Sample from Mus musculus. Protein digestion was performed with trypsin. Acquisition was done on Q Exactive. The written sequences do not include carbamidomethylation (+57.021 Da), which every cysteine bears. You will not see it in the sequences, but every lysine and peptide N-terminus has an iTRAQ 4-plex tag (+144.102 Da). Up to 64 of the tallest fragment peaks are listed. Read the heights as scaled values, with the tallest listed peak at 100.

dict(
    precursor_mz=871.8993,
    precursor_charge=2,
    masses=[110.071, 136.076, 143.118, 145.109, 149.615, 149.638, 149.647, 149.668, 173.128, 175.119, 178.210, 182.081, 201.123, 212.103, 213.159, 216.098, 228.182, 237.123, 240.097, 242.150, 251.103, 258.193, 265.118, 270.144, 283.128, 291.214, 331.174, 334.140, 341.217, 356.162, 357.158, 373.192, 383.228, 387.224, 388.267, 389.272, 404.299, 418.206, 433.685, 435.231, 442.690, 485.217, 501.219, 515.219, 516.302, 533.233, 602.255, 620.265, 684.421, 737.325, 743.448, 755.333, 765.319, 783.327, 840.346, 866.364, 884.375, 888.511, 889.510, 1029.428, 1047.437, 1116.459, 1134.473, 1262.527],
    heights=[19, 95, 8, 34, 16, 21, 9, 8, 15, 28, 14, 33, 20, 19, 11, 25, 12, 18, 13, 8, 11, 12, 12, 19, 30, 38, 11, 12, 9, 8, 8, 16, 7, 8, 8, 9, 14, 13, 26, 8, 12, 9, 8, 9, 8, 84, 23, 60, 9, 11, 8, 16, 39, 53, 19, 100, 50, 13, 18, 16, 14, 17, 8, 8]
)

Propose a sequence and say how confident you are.
GESDSYTYSQVVTY
Match probability: 99%

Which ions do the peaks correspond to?
b7-H2O 866.364 | immonium Y 136.076 | b4 533.233 | b5 620.265 | b6 783.327 | b7 884.375 | b6-H2O 765.319 | tag ion 145.109 | y1 182.081 | y2 283.128 | SQ internal 216.098 | b5-H2O 602.255 | VT internal 201.123 | b9-H2O 1116.459 | a6 755.333 | b8-H2O 1029.428 | VT-CO internal 173.128 | b8 1047.437 | b3 418.206 | y2-H2O 265.118 | SY internal 251.103 | b2 331.174 | b4-H2O 515.219 | b9 1134.473 | b10 1262.527

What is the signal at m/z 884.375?
The peak at m/z 884.375 comes from b7, that is, the first 7 residues (GESDSYT), charge 1+.

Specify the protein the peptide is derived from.
Complement decay-accelerating factor, GPI-anchored (Cd55, Q61475), residues 238 to 251.

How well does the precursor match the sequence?
The calculated m/z equals 871.8975; accordingly, the error equals +2.1 ppm.